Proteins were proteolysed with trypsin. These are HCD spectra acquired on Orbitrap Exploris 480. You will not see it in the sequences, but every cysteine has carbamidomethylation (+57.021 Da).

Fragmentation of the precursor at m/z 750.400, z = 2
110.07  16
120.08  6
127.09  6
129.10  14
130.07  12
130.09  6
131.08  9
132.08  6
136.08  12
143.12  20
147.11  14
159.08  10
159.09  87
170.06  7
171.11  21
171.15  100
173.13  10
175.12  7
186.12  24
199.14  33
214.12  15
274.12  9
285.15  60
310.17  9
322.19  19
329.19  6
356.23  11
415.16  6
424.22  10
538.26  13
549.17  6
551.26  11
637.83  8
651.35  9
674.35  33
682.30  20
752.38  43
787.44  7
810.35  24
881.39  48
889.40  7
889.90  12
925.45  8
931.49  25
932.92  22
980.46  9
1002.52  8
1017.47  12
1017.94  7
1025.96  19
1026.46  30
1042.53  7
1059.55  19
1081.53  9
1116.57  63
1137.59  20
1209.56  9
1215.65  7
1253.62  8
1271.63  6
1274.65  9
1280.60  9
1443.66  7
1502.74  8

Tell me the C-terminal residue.
Lysine [K].

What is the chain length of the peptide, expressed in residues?
Length: 16 residues.

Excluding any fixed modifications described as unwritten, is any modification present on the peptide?
Modifications to report: none.

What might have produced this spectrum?
AVNVGGAGSLPMADLK
Estimated probability: 99%

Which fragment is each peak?
mz,ion
129.10,y1-18
130.09,y1-17
143.12,a2
147.11,y1
171.11,b2
214.12,int. VGG
285.15,b3
415.16,int. PMAD
424.22,b5-17
674.35,y6
787.44,y7
931.49,y9
1002.52,y10
1042.53,y11-17
1059.55,y11
1116.57,y12
1215.65,y13
Further peaks fit a co-eluting peptide: ASGSVVVAHYAGATVAQMNDFR, 3+, precursor 751.04. Ions: b2 159.08, y1 175.12, y2 322.19, y4 551.26, y5 682.30, y6 810.35, y7 881.39, y8 980.46, y11 1209.56, b14 1271.63, y12 1280.60, y13 1443.66